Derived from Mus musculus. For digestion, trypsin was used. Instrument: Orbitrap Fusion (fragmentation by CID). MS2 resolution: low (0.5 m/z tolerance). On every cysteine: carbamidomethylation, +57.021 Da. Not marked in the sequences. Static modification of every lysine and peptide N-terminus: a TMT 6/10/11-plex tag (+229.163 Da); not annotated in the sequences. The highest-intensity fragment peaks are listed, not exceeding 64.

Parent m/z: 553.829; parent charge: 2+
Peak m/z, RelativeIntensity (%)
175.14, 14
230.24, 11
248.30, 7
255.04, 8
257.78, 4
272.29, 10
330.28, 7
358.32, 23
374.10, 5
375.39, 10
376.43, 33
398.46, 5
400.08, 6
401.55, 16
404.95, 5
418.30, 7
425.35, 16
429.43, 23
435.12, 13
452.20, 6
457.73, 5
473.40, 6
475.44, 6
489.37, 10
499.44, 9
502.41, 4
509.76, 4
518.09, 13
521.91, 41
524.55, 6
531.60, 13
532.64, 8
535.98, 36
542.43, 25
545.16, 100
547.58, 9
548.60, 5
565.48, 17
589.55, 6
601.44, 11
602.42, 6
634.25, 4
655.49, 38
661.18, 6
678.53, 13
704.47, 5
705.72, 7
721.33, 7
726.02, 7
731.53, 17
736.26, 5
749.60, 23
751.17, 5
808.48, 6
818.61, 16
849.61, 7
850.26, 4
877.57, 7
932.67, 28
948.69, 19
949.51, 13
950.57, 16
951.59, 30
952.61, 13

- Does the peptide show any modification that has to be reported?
  No modification to report.

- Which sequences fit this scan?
  1. QAILYNR [very strong, 99%]

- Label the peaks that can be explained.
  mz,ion
175.14,y1
272.29,y2-NH3
330.28,a1
358.32,b1
375.39,y6^2
429.43,b2
452.20,y3
524.55,b3-H2O
542.43,b3
545.16,parent-H2O^2
565.48,y4
655.49,b4
678.53,y5
731.53,y6-H2O
749.60,y6
818.61,b5
932.67,b6